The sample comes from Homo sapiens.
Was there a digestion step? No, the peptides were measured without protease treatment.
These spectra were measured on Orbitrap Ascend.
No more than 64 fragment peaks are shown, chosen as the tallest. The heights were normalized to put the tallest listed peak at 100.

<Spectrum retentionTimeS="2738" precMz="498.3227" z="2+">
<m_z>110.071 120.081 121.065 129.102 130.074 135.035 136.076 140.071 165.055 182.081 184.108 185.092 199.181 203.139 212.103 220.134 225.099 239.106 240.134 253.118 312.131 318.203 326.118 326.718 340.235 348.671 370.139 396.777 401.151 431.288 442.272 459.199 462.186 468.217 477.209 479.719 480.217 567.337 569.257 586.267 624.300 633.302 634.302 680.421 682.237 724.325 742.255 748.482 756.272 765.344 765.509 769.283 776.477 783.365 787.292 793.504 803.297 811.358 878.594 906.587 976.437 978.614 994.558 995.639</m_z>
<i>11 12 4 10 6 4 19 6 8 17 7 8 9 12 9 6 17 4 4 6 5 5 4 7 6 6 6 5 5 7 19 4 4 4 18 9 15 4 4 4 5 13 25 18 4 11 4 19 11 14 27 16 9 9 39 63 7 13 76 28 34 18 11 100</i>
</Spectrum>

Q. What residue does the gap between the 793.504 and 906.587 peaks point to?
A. The two peaks differ by 113.083; this matches leucine or isoleucine (L/I), residue mass 113.084.

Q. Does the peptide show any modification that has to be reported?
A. No, nothing to report.

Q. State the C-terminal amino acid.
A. A, that is, alanine.

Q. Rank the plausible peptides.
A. NPRKALLIA
Match confidence: 99%
Alternatives: nothing close

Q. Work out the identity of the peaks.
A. a2 184.108, y2 203.139, b2 212.103, b5 567.337, b6 680.421, a7 765.509, b7-NH3 776.477, b7 793.504, a8 878.594, b8 906.587, precursor 995.639

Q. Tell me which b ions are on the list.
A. b2, b5, b6, b7 and b8.